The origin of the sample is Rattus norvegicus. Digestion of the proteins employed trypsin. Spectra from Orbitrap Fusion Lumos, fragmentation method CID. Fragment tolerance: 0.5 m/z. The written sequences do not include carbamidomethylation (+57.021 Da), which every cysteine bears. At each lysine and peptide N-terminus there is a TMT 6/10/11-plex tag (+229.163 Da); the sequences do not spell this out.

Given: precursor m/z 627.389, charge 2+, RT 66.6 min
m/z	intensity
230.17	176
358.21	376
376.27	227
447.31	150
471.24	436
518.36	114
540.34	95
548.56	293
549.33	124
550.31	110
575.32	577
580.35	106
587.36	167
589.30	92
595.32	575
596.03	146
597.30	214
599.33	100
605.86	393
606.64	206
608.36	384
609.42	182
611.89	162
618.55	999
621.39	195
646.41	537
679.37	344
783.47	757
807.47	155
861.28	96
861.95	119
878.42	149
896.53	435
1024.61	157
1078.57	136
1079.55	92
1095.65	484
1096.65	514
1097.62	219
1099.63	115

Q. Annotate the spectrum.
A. 376.27 -> y1 +K, 447.31 -> y2 +A, 518.36 -> y3 +A, 575.32 -> y4 +G, 646.41 -> y5 +A, 783.47 -> y6 +H, 896.53 -> y7 +L, 358.21 -> b1 +Q, 471.24 -> b2 +L, 608.36 -> b3 +H, 679.37 -> b4 +A, 807.47 -> b6 +GA, 878.42 -> b7 +A, 580.35 -> a3, 618.55 -> prec-H2O 2+, 609.42 -> b3 M+1

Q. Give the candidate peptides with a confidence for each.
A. QLHAGAAK
Posterior probability: 0.99

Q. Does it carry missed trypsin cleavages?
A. There are none.

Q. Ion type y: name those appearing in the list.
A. y1, y2, y3, y4, y5, y6 and y7.